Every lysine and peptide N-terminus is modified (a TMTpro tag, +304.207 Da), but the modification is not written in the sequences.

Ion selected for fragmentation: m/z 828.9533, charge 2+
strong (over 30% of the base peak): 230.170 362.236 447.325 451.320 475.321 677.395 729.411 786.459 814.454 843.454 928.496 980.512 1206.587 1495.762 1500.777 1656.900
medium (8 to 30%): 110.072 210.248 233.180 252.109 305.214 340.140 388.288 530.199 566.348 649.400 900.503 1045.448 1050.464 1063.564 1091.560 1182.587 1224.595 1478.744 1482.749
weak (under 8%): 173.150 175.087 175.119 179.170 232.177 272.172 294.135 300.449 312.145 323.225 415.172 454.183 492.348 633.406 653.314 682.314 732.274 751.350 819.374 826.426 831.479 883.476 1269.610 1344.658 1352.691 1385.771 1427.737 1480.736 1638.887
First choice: GIW[Oxidation]HNYDK (90%)
Explained intensity: 65%
Organism: Homo sapiens
Ion assignments: 677.40 (b3); 475.32 (b2); 451.32 (y1); 362.24 (b1); 843.45 (y4); 1656.90 (parent); 1206.59 (b7); 814.45 (b4); 928.50 (b5); 447.33 (a2); 729.41 (y3); 980.51 (y5); 786.46 (a4); 305.21 (intact tag); 110.07 (Imm-H); 566.35 (y2); 1182.59 (y6); 1091.56 (b6); 340.14 (int(W[Oxidation]H)); 649.40 (a3); 1063.56 (a6); 900.50 (a5); 252.11 (int(HN)); 530.20 (int(HNYD)); 454.18 (int(W[Oxidation]HN)); 826.43 (y4-NH3); 312.15 (int(W[Oxidation]H-CO)); 415.17 (int(HNY))

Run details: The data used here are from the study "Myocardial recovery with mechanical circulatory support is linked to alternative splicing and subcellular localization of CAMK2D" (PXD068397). Taxon: Homo sapiens. The proteins underwent trypsin digestion. The peptides were measured on Q Exactive HF-X. Where isotope peaks gave a fragment's charge, it was converted to its singly charged m/z.